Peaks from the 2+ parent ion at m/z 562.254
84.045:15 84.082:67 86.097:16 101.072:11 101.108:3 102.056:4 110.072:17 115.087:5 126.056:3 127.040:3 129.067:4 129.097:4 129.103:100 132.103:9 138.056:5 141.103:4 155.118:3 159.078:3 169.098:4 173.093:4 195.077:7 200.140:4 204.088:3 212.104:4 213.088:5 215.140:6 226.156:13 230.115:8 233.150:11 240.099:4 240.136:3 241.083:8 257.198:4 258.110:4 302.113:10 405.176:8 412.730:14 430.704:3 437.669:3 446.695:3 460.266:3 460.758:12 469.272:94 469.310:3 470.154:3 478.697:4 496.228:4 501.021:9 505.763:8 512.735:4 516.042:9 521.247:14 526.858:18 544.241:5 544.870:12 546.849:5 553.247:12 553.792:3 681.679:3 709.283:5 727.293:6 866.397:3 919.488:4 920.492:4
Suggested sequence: QEDDKQM[Oxidation]TL [0.90]
Modifications: oxidation on M7
Elemental formula: C44H74N12O20S
Matched intensity: 29%
From protein: Midasin (MDN1, Q9NU22)
Neutral mass: 1122.493 Da
Order not shown by the fragments: Q1-E2, D3-M7
Annotated peaks:
y1: 132.10
y2: 233.15
y7: 866.40
b2: 258.11
y2-H2O: 215.14
b2-H2O: 240.10
b2-NH3: 241.08
b4-H2O: 470.15
b6-NH3: 727.29
b7-NH3²⁺: 437.67
a1: 101.07
a2: 230.12
precursor-H2O²⁺: 553.25
immonium E-H2O: 84.05
immonium K-NH3: 84.08
immonium L/I: 86.10
immonium K: 101.11
immonium E: 102.06

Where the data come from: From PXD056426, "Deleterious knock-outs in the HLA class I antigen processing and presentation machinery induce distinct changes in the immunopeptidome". Source species: Homo sapiens. The study examines how knocking out single genes of the HLA class I antigen processing and presentation machinery (B2M, TAP1, TAP2, TAPBP, IRF2, PDIA3, ERAP1, GANAB, SPPL3, CANX, CALR) in isogenic HAP1 cells changes the presented immunopeptidome compared with wild type cells. Three biological replicates per clone were immunoprecipitated for HLA-I peptides and measured by DDA and DIA, alongside shotgun proteomics. Conditions of this sample: strain: HAP1; material: cultured cells; extract: HLA class I immunopeptides (W6/32 immunoprecipitation). Proteolytic digestion was not part of the sample preparation. The instrument was Q Exactive HF, and the fragmentation method was HCD.